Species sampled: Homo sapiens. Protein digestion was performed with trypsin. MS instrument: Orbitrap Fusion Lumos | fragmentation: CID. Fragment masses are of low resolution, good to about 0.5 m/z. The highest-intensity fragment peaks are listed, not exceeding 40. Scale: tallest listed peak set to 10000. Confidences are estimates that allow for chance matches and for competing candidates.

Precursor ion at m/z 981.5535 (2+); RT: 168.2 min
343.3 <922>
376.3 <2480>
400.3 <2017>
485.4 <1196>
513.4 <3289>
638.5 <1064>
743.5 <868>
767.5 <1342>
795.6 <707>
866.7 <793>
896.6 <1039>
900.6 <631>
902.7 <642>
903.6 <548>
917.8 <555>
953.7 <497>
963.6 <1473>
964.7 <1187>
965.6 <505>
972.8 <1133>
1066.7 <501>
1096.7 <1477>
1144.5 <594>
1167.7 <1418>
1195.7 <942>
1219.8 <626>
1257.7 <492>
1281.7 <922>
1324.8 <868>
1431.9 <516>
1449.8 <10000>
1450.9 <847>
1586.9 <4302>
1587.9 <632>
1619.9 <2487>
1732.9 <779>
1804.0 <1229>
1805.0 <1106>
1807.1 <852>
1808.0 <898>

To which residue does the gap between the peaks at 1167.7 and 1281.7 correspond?
The gap is 114.0, which matches asparagine (N), residue mass 114.0.

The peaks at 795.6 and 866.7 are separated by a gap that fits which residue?
That is a gap of 71.1, so it matches alanine (A) (residue mass 71.0).

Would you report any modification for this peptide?
Yes, the peptide bears a TMT 6/10/11-plex tag on the N-terminus and a TMT 6/10/11-plex tag on K14.

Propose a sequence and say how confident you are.
[+229.1629]-IGLPANASLEEFDK[+229.1629], probability 0.99

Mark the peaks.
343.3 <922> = b1
376.3 <2480> = y1
400.3 <2017> = b2
485.4 <1196> = a3
513.4 <3289> = b3
638.5 <1064> = y3
743.5 <868> = none
767.5 <1342> = y4
795.6 <707> = b6
866.7 <793> = b7
896.6 <1039> = y5
900.6 <631> = none
902.7 <642> = none
903.6 <548> = none
917.8 <555> = none
953.7 <497> = b8
963.6 <1473> = none
964.7 <1187> = none
965.6 <505> = none
972.8 <1133> = parent-18^2+
1066.7 <501> = b9
1096.7 <1477> = y7
1144.5 <594> = none
1167.7 <1418> = y8
1195.7 <942> = b10
1219.8 <626> = none
1257.7 <492> = none
1281.7 <922> = y9
1324.8 <868> = b11
1431.9 <516> = y11-18
1449.8 <10000> = y11
1450.9 <847> = y11 isotope
1586.9 <4302> = b13
1587.9 <632> = b13 isotope
1619.9 <2487> = y13
1732.9 <779> = none
1804.0 <1229> = none
1805.0 <1106> = none
1807.1 <852> = none
1808.0 <898> = none

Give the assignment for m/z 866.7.
m/z 866.7 is assigned as b7, that is, the first 7 residues (IGLPANA), charge 1+.

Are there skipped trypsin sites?
Zero missed sites.

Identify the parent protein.
CCA tRNA nucleotidyltransferase 1, mitochondrial (TRNT1, Q96Q11), residues 267 to 280.